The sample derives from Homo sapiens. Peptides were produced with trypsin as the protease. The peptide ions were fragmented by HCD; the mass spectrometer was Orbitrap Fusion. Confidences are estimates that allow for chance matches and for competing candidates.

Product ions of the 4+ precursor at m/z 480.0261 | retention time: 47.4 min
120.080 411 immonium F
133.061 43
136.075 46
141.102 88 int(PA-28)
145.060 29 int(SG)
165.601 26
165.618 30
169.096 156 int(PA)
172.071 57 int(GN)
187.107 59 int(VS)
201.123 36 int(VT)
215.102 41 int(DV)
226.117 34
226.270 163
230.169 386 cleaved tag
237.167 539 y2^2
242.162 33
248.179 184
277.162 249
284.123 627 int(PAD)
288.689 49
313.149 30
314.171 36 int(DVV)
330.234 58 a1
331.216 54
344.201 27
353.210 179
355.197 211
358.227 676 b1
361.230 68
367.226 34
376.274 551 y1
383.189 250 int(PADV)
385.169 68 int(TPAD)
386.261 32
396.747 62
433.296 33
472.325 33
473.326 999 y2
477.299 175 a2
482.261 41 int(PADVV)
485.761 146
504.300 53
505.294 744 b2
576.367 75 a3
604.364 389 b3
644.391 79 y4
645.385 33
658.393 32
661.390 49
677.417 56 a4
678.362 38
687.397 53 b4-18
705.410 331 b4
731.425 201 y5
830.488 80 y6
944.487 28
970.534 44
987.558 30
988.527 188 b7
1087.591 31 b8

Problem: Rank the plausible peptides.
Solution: (tmt)-QFVTPADVVSGNPK(tmt) (0.99)